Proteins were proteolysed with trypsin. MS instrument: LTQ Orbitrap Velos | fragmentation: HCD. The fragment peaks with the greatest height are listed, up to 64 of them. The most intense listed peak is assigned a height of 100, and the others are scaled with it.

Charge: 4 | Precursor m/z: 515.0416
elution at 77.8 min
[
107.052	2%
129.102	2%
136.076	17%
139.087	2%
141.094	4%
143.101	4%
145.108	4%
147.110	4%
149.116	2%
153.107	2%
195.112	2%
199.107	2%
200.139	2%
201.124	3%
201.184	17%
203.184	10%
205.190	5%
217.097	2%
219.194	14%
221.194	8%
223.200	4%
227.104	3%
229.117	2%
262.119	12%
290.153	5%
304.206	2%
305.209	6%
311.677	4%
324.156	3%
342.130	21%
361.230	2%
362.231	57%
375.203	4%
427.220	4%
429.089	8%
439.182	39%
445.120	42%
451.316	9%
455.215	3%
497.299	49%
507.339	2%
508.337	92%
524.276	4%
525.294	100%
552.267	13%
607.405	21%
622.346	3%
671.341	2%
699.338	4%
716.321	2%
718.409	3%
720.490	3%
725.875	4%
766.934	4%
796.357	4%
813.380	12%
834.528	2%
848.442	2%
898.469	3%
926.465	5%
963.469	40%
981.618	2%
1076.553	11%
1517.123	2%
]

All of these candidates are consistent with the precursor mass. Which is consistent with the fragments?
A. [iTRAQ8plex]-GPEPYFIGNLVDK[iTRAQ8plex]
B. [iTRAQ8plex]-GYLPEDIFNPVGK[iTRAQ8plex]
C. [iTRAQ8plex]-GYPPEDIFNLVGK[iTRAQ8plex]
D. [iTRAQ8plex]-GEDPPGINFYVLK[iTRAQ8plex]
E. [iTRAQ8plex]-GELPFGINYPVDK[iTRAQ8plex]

C, [iTRAQ8plex]-GYPPEDIFNLVGK[iTRAQ8plex]. b and y ion matches: 3 for A, 8 for B, 14 for C, 3 for D and 3 for E.

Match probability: 99%
Fragment assignments:
* 525.294 = b2
* 508.337 = y2
* 362.231 = b1
* 497.299 = a2
* 963.469 = b6
* 439.182 = internal PPED
* 607.405 = y3
* 342.130 = internal PED
* 136.076 = Y immonium
* 552.267 = internal PPEDI
* 262.119 = internal FN
* 1076.553 = b7
* 451.316 = y1
* 305.209 = tag ion
* 699.338 = internal PPEDIF
* 766.934 = y11++
* 375.203 = internal IFN
* 324.156 = internal PPE
* 201.124 = internal DI-CO
* 227.104 = internal PE
* 455.215 = internal PEDI
* 622.346 = b3
* 718.409 = y10++
* 720.490 = y4
* 716.321 = internal PEDIFN
* 199.107 = internal PE-CO
* 848.442 = b5
* 229.117 = internal DI
* 195.112 = internal PP
* 834.528 = y5
* 304.206 = y3++